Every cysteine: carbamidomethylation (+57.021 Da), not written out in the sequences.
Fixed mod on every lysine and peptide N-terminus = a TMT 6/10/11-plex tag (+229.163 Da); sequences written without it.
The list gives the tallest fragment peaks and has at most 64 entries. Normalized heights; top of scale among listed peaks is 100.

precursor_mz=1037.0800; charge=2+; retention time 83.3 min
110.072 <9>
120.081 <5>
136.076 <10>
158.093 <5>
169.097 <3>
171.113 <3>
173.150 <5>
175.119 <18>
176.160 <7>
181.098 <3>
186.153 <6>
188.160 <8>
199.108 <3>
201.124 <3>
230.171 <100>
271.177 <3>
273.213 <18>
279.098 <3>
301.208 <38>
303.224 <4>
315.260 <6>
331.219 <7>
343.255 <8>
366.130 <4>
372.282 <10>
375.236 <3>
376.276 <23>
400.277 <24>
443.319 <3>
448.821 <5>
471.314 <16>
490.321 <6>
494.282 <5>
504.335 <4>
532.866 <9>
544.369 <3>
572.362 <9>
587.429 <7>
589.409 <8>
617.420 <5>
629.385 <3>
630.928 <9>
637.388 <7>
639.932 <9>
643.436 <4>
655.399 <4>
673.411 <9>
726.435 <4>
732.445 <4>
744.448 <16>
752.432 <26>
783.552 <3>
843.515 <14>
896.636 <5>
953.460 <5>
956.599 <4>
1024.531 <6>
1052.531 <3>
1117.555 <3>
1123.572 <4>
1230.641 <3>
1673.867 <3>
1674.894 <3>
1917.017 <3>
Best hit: AVATTAVISYDYLTSLR
Certainty: 99%
Elemental formula: C91[13C]4H154N21[15N]O29; Monoisotopic mass: 2072.1357 Da; Cleavages seen: 11 of 16; Order not shown by the fragments: S9-D11, Y12-T14, S15-L16
Annotation:
  175.12 y1
  375.24 y3
  752.43 y6
  1117.56 y9
  1230.64 y10
  1673.87 y15
  301.21 b1
  400.28 b2
  471.31 b3
  572.36 b4
  673.41 b5
  744.45 b6
  843.52 b7
  956.60 b8
  158.09 y1-NH3
  271.18 y2-NH3
  655.40 b5-H2O
  726.44 b6-H2O
  273.21 a1
  372.28 a2
  443.32 a3
  544.37 a4
  171.11 int. VA
  201.12 int. IS
  279.10 int. YD
  366.13 int. SYD
  136.08 imm Y
  230.17 cleaved tag

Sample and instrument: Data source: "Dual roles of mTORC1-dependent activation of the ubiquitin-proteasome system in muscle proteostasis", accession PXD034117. The sample is from Mus musculus. Conditions of this sample: material: skeletal muscle. The digest was prepared with trypsin. Spectra from Q Exactive HF.